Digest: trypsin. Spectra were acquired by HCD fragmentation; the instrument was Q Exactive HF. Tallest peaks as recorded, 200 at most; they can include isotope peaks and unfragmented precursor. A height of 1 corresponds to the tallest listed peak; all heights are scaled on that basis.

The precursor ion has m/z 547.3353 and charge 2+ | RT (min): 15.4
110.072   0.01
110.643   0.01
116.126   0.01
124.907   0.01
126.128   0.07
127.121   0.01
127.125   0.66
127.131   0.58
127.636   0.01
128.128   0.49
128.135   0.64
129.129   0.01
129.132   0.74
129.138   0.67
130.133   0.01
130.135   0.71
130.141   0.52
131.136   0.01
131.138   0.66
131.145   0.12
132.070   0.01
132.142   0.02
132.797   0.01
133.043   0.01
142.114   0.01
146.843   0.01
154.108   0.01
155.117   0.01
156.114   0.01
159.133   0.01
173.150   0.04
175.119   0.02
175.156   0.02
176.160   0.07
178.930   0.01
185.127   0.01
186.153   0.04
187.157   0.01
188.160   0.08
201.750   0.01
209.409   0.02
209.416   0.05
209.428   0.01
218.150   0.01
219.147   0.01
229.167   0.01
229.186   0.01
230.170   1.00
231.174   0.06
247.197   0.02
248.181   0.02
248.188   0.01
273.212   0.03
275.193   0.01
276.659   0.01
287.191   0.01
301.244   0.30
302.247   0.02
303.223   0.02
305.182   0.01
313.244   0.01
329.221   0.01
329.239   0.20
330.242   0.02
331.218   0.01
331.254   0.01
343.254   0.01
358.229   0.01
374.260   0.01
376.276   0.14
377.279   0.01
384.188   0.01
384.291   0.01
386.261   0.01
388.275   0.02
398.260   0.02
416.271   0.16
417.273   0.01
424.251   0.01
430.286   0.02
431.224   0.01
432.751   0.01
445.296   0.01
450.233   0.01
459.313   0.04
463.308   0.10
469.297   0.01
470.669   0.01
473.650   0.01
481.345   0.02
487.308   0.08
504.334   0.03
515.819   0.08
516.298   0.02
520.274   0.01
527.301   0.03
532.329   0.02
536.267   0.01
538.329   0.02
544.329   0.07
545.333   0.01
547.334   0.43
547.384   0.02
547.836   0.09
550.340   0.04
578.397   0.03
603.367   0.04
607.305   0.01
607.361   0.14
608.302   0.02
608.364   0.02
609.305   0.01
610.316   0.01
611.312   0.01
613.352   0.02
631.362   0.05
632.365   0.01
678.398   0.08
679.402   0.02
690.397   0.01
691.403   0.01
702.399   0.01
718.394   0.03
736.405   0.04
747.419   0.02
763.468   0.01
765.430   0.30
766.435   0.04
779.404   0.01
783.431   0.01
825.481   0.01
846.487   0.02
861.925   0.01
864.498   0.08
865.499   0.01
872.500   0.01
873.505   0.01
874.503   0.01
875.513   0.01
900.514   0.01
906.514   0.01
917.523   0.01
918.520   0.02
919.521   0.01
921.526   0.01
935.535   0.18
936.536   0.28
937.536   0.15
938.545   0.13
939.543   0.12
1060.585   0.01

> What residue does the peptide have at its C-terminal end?
Lysine, symbol K.

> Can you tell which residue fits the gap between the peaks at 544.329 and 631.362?
Gap: 87.033 | Match: serine (S) | Residue mass: 87.032

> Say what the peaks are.
126.128 [reporter ion]; 127.121 [reporter ion]; 127.125 [reporter ion]; 127.131 [reporter ion]; 128.128 [reporter ion]; 128.135 [reporter ion]; 129.129 [reporter ion]; 129.132 [reporter ion]; 129.138 [reporter ion]; 130.133 [reporter ion]; 130.135 [reporter ion]; 130.141 [reporter ion]; 131.136 [reporter ion]; 131.138 [reporter ion]; 131.145 [reporter ion]; 132.142 [reporter ion iso1]; 230.170 [cleaved tag]; 231.174 [cleaved tag iso1]; 301.244 [a1]; 302.247 [a1 iso1]; 329.239 [b1]; 330.242 [b1 iso1]; 376.276 [y1]; 377.279 [y1 iso1]; 388.275 [a2]; 398.260 [b2-H2O]; 416.271 [b2]; 417.273 [b2 iso1]; 445.296 [y2-H2O]; 459.313 [a3]; 463.308 [y2]; 469.297 [b3-H2O]; 487.308 [b3]; 532.329 [y3-H2O]; 538.329 [precursor-H2O 2+]; 544.329 [b4]; 545.333 [b4 iso1]; 547.334 [precursor 2+]; 547.836 [precursor 2+ iso1]; 550.340 [y3]; 603.367 [a5]; 607.361 [y4]; 608.364 [y4 iso1]; 613.352 [b5-H2O]; 631.362 [b5]; 632.365 [b5 iso1]; 678.398 [y5]; 679.402 [y5 iso1]; 690.397 [a6]; 691.403 [a6 iso1]; 718.394 [b6]; 747.419 [y6-H2O]; 765.430 [y6]; 766.435 [y6 iso1]

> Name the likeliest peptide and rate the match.
[TMT6plex]-VSAGSSK[TMT6plex] (0.99)